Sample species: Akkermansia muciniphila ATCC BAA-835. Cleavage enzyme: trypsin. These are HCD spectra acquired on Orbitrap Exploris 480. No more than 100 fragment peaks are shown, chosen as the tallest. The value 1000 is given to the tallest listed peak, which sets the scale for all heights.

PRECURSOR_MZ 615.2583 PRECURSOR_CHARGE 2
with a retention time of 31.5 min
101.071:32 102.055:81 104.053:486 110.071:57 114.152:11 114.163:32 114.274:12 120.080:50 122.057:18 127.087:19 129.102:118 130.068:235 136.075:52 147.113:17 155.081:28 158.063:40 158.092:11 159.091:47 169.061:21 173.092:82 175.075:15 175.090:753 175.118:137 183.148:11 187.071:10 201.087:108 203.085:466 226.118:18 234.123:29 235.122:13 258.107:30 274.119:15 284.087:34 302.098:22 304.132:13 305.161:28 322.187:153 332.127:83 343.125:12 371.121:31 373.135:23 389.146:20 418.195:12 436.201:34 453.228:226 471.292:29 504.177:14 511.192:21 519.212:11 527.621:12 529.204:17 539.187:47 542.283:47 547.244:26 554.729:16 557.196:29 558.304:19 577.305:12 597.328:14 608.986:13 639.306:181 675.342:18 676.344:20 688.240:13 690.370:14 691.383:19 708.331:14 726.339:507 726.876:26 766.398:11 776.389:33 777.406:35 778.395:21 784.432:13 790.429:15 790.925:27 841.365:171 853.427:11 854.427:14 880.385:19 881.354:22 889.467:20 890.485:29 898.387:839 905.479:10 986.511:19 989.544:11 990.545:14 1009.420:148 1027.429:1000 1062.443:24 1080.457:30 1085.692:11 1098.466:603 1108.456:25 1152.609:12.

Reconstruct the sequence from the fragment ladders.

The precursor at m/z 615.2583 with charge 2+ has a neutral mass of 1228.502 Da.

For the y series, read from the C-terminus and start from water plus a proton (19.018):
y1 175.118: +156.100 = R
y2 322.187: +147.069 = F
y3 453.228: +131.041 = M
y4 639.306: +186.078 = W
y5 726.339: +87.033 = S
y6 841.365: +115.026 = D
y7 898.387: +57.022 = G
y8 1027.429: +129.042 = E
y9 1098.466: +71.037 = A
Whole peptide (MH+) minus the last y ion: 131.04 = M

Series: b; read from: N-terminus; start: a proton (1.007):
b2 203.085: +202.078 = a gap (could be A + M, or C + V, or D + S, or T + T, in either order)
b3 332.127: +129.042 = E
b4 389.146: +57.019 = G
b5 504.177: +115.031 = D

MAEGDSWMFR, calculated mass 1228.501 Da, is the peptide that was matched.

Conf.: secure, 99%
Marked peaks: 175.118 = y(1); 322.187 = y(2); 453.228 = y(3); 639.306 = y(4); 726.339 = y(5); 841.365 = y(6); 898.387 = y(7); 1027.429 = y(8); 1098.466 = y(9); 203.085 = b(2); 332.127 = b(3); 389.146 = b(4); 504.177 = b(5); 158.092 = y(1)-17; 305.161 = y(2)-17; 436.201 = y(3)-17; 708.331 = y(5)-18; 881.354 = y(7)-17; 1009.420 = y(8)-18; 1080.457 = y(9)-18; 175.090 = a(2); 304.132 = a(3); 169.061 = int(EG-18); 173.092 = int(AE-28); 187.071 = int(EG); 201.087 = int(AE); 258.107 = int(AEG); 274.119 = int(SW); 284.087 = int(EGD-18); 302.098 = int(EGD); 373.135 = int(AEGD); 102.055 = immonium E; 104.053 = immonium M; 120.080 = immonium F; 159.091 = immonium W
Looks chimeric with: NFKAEVYVLTKEEGGR (3+, m/z 613.99): 547.244 = y(5); 675.342 = y(6); 776.389 = y(7); 889.467 = y(8)